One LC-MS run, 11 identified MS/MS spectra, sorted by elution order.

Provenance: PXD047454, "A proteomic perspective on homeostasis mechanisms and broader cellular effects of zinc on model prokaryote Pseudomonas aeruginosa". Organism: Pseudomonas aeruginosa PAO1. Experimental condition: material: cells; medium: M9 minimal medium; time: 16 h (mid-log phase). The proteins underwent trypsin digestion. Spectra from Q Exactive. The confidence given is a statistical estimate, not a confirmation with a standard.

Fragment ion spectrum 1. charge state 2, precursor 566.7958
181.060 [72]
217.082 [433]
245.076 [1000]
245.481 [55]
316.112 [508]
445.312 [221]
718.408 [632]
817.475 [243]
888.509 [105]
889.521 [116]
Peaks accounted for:
mz,ion
445.31,y4
718.41,y7 +GTD
817.48,y8 +V
888.51,y9 +A
245.08,b2 +DE
316.11,b3 +A
217.08,a2
Interpretation: DEAVGTDLGKK, fairly confident, 90%

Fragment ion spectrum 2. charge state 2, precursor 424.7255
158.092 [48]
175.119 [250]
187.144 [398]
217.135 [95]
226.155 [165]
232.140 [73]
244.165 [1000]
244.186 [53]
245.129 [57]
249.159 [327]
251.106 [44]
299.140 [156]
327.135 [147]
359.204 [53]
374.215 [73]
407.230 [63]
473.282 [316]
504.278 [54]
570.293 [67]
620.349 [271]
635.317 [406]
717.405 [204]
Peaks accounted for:
mz,ion
175.12,y1 +R
374.22,y3 +AQ
473.28,y4 +V
620.35,y5 +F
717.41,y6 +P
359.20,y6^2
158.09,y1-17
Interpretation: MPFVAQR, confident, 99%

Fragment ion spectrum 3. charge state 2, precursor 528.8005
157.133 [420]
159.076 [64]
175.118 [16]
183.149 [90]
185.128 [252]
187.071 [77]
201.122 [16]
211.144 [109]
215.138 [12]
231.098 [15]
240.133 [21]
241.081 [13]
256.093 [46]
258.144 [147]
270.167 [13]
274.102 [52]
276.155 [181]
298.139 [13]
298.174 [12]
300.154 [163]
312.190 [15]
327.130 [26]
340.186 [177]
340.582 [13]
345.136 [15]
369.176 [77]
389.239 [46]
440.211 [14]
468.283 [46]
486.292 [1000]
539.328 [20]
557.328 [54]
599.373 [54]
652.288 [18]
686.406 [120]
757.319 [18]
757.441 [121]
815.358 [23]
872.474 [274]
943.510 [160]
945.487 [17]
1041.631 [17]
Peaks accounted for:
mz,ion
276.16,y2 +EK
389.24,y3 +I
486.29,y4 +P
599.37,y5 +I
686.41,y6 +S
757.44,y7 +A
872.47,y8 +D
943.51,y9 +A
185.13,b2 +LA
300.15,b3 +D
258.14,y2-18
468.28,y4-18
440.21,b5-18
157.13,a2
159.08,internal AS
183.15,internal IP-28
187.07,internal AD
201.12,internal SI
211.14,internal IP
256.09,internal DAS-18
274.10,internal DAS
298.17,internal SIP
340.19,internal PIE
Interpretation: LADASIPIEK, confident, 99%

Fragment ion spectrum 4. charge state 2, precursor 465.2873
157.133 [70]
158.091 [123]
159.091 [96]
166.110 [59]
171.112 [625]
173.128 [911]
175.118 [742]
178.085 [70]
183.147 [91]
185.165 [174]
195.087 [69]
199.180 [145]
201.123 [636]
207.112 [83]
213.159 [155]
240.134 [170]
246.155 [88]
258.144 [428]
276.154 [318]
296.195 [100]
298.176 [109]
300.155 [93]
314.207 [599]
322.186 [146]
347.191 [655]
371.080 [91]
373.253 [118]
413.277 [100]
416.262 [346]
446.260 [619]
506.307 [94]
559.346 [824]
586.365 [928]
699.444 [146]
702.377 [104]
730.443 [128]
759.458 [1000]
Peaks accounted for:
mz,ion
276.15,y2 +EK
347.19,y3 +A
446.26,y4 +V
559.35,y5 +L
759.46,y7 +SI
171.11,b2 +GI
258.14,b3 +S
240.13,b3-18
173.13,internal IS-28
185.17,internal LV-28
201.12,internal IS
213.16,internal LV
296.20,internal ISI-18
300.16,internal VAE
314.21,internal ISI
413.28,internal SILV
Interpretation: GISILVAEK, confident, 99%

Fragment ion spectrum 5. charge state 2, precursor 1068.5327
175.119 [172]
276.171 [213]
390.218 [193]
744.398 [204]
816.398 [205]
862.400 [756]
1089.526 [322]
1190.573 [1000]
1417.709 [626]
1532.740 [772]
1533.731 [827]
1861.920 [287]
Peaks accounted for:
mz,ion
175.12,y1 +R
862.40,y8
1089.53,y10 +NI
1190.57,y11 +T
1417.71,y13 +NL
1532.74,y14 +D
276.17,b2 +FK
390.22,b3 +N
816.40,b7-17
1533.73,y14+i
Interpretation: FKNTIDNLTNISENATNAR, fairly confident, 90%

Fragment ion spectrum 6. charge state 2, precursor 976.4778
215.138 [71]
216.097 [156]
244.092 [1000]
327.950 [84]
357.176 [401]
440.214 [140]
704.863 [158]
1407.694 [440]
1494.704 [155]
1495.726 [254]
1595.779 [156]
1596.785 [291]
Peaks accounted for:
mz,ion
1407.69,y12
1595.78,y14 +TS
244.09,b2 +NE
357.18,b3 +I
440.21,b4-18
216.10,a2
215.14,internal IT
1596.79,y14+i
Interpretation: NEITSPEQYDLETTALK, fairly confident, 90%

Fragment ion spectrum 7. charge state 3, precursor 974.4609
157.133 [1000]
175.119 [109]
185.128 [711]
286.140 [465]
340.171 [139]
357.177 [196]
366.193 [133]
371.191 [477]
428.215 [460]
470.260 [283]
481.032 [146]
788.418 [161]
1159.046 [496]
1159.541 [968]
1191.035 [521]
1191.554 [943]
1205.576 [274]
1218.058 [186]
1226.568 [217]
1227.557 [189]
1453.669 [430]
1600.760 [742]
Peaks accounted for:
mz,ion
175.12,y1 +R
788.42,y7
1205.58,y12
1453.67,y14 +FT
1600.76,y15 +F
1191.04,y22^2
1226.57,y23^2 +A
185.13,b2 +AI
371.19,b4 +AD
470.26,b5 +V
1159.05,y22-64^2
1218.06,y23-17^2
157.13,a2
286.14,internal ADV
357.18,internal ADVA
1159.54,y22-64^2+i
Interpretation: AIADVAPEGM[+15.9949]NHVFFTGSGSEANDTVLR, fairly confident, 90%

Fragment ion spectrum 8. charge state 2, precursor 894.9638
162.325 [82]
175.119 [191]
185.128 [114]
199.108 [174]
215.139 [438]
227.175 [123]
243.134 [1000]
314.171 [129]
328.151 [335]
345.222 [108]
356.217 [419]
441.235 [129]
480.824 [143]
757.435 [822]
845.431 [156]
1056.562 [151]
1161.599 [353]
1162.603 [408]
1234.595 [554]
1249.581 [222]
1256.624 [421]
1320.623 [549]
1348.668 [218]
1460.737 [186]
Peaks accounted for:
mz,ion
175.12,y1 +R
345.22,y3 +GL
757.44,y7
1249.58,y11
1320.62,y12 +A
243.13,b2 +EL
356.22,b3 +I
1256.62,y12-64
215.14,a2
185.13,internal IA
227.18,internal LI
314.17,internal IAE
Interpretation: ELIIAESEM[+15.9949]PALMGLR, fairly confident, 90%

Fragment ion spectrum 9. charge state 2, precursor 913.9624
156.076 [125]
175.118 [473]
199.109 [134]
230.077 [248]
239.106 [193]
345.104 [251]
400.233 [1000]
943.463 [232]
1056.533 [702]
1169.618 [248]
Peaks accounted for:
mz,ion
175.12,y1 +R
400.23,y3 +PQ
943.46,y8
1056.53,y9 +L
1169.62,y10 +L
230.08,b2 +ND
345.10,b3 +D
Interpretation: NDDLSLLLNSLNDPQR, fairly confident, 90%

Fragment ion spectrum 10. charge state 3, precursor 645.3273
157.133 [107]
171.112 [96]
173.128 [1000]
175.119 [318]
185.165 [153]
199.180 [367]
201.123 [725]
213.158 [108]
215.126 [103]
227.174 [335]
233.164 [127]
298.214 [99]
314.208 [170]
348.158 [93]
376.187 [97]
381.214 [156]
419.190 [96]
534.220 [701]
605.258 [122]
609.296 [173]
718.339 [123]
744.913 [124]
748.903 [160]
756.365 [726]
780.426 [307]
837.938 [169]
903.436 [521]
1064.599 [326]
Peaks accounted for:
mz,ion
381.21,y3 +SFK
609.30,y5 +NN
756.37,y6 +F
903.44,y7 +F
201.12,b2 +TV
314.21,b3 +I
718.34,y12-17^2
173.13,a2
185.17,internal VI-28
213.16,internal VI
376.19,internal DIF
419.19,internal APSY
534.22,internal PSYAD
Interpretation: TVIAPSYADIFFNNSFK, fairly confident, 90%

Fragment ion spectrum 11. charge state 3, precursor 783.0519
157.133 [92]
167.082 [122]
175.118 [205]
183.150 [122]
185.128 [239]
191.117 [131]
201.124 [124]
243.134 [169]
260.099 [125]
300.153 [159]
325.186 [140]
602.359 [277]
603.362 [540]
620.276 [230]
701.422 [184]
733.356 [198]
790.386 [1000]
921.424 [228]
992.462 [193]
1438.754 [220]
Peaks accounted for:
mz,ion
175.12,y1 +R
620.28,y5
733.36,y6 +L
790.39,y7 +G
921.42,y8 +M
992.46,y9 +A
325.19,b6-18^2
157.13,internal IA-28
185.13,internal IA
243.13,internal EL
300.15,internal GLE
Interpretation: QKPIAELLEMSDAMGLENMAR, fairly confident, 90%